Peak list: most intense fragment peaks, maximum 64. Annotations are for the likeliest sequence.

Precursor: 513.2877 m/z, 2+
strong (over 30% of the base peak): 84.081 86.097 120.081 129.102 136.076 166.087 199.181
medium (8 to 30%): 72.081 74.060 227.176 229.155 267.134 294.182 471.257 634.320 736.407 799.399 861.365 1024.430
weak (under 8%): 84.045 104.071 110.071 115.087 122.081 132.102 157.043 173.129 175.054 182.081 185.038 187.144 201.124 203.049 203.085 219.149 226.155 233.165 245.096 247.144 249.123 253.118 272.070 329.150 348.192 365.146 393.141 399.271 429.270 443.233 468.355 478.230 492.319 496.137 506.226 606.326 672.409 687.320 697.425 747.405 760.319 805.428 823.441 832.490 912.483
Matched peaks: 84.081 imm. K-NH3; 86.097 imm. L/I; 120.081 imm. F; 136.076 imm. Y; 166.087 y1; 199.181 a2; 227.176 b2; 329.150 y2; 393.141 int. GGDY; 468.355 b4; 697.425 b7; 799.399 y7; 912.483 y8
Proposed peptide: IIKIGGDYF
Estimated confidence: very high, 98%
Molecular formula: C50H76N10O13 | Monoisotopic mass: 1024.5593 Da | Precursor mass error: +1.5 ppm | Share of listed intensity explained: 54% | Cleavages seen: 5 of 8 | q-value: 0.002

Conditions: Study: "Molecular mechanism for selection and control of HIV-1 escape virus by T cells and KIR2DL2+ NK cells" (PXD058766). The study covers Homo sapiens and Human immunodeficiency virus 1. Sample details: strain: CD4.221-C*12:02; material: B lymphoblastoid cells; treatment: HIV-1 NL4-3 PolV472A infection; genotype: virus Pol V472A mutant; time: 3 days post infection; extract: HLA class I peptides (W6/32 immunoprecipitation); fraction: even fraction pool. The experiment did not involve protease digestion of the sample. The instrument in this experiment was Q Exactive HF.